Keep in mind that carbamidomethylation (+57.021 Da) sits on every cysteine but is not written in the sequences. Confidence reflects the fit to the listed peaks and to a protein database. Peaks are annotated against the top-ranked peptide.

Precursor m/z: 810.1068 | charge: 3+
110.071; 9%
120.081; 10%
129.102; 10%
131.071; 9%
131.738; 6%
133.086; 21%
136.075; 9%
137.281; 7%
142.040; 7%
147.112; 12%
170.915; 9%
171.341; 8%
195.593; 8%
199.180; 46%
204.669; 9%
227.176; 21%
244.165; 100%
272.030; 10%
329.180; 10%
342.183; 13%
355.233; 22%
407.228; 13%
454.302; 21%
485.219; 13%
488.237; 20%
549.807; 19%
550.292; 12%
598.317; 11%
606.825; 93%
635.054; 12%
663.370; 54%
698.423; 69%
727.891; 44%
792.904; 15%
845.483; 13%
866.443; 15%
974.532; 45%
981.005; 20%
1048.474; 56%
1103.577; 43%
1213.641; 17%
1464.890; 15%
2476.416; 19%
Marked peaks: y1 (147.112), y2 (244.165), y4 (454.302), y6 (698.423), y7 (845.483), y8 (974.532), y9 (1103.577), y16++ (981.005), b2 (227.176), b3 (355.233), b9++ (549.807), b10++ (606.825), b11++ (663.370), b12++ (727.891), y1-H2O (129.102), b10-NH3++ (598.317), a2 (199.180), int(PFP) (342.183), immonium H (110.071), immonium F (120.081)
First choice: LLQLHLEHNNLEEFPFPLPK (near certain)
Modified residues: none
Molecular formula: C115H174N28O30
Precursor error: +1.4 ppm
Share of listed intensity explained: 68%
Source protein: Osteomodulin (OMD, Q99983)
Observed mass: 2427.299 Da
Order taken from the database: H5-N9, P15-F16, P17-L18

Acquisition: The biological material was derived from Homo sapiens. Fragmentation | HCD.